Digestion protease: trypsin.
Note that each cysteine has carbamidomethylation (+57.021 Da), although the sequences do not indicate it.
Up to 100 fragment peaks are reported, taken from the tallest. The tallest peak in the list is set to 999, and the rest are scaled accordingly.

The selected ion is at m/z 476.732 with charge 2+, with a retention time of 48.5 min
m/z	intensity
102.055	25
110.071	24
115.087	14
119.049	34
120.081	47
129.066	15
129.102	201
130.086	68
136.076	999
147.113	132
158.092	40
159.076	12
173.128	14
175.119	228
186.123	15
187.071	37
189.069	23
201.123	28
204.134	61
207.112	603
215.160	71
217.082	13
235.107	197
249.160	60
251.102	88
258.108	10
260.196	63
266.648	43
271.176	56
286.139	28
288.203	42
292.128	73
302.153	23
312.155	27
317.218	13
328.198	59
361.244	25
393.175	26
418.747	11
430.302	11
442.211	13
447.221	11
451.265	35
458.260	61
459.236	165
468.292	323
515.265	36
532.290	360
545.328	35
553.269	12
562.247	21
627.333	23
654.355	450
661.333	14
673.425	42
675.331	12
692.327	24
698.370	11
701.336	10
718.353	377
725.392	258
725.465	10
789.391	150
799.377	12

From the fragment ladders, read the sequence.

Taking the precursor at m/z 476.732 with its charge of 2+, we get a neutral mass of 951.449 Da.

Stepping through the y ions from the C-terminus, beginning from water plus a proton (19.018):
y1 175.119: +156.101 = R
y2 288.203: +113.084 = L/I
y4 532.290: +244.087 = a gap that fits D + E, or M(+15.99) + P (order open)
y5 661.333: +129.043 = E
y6 718.353: +57.020 = G
y7 789.391: +71.038 = A
Gap between the last y ion and the whole peptide (MH+): 163.07 = Y

b ions, from the N-terminus, starting at a proton (1.007):
b2 235.107: +234.100 = a gap that fits A + Y, or F + S, or H + P (order open)
b3 292.128: +57.021 = G

From these steps alone: YAGE{244.087}LR. L is written for L/I.

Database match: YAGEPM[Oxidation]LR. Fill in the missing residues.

The gap of 244.087 is PM[Oxidation], calculated 244.088.
Total: 951.448 Da calculated, 951.449 Da from the precursor.

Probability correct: 99%
Fragment ions: 102.055 -> imm. E, 129.066 -> int(AG), 136.076 -> imm. Y, 158.092 -> y1-NH3+, 159.076 -> int(GE-CO), 175.119 -> y1+, 187.071 -> int(GE), 207.112 -> a2+, 235.107 -> b2+, 258.108 -> int(AGE), 266.648 -> y4++, 271.176 -> y2-NH3+, 288.203 -> y2+, 292.128 -> b3+, 468.292 -> y4-CH4SO+, 515.265 -> y4-NH3+, 532.290 -> y4+, 654.355 -> y6-CH4SO+, 661.333 -> y5+, 718.353 -> y6+, 725.392 -> y7-CH4SO+, 789.391 -> y7+